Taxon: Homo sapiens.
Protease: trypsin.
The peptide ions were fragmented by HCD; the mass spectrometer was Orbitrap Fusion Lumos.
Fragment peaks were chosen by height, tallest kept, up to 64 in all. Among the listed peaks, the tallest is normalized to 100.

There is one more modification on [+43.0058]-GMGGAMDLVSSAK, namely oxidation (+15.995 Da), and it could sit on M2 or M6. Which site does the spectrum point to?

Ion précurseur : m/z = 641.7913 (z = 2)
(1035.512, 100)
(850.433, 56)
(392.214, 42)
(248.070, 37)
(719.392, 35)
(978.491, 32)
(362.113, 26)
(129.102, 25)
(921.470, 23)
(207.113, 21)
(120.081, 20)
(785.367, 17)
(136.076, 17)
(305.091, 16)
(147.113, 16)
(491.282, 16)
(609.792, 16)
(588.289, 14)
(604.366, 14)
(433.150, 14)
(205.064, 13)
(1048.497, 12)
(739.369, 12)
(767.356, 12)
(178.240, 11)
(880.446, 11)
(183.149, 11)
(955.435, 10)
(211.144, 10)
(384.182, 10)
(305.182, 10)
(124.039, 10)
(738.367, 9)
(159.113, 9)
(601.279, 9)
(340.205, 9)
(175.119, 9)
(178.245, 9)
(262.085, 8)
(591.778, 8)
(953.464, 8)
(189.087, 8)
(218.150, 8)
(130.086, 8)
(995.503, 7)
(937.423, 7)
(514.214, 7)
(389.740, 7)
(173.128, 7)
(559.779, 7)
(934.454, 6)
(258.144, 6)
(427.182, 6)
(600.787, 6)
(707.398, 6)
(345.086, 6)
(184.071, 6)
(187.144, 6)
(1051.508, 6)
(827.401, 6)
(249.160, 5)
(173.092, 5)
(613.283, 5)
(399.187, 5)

[+43.0058]-GM[+15.9949]GGAMDLVSSAK, with M2 as the site. A fit to b2 at 248.070, y8 at 850.433 and y11 at 1035.512 is obtained with M2 and not with M6.

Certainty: fairly high
Assignments:
129.102	y1-18
130.086	y1-17
147.113	y1
184.071	b2-64
205.064	int(M[+15.9949]G)
218.150	y2
248.070	b2
262.085	int(M[+15.9949]GG)
305.091	b3
305.182	y3
362.113	b4
392.214	y4
433.150	b5
491.282	y5
559.779	y12-64^2+
591.778	y12^2+
604.366	y6
609.792	p-64^2+
719.392	y7
850.433	y8
921.470	y9
978.491	y10
1035.512	y11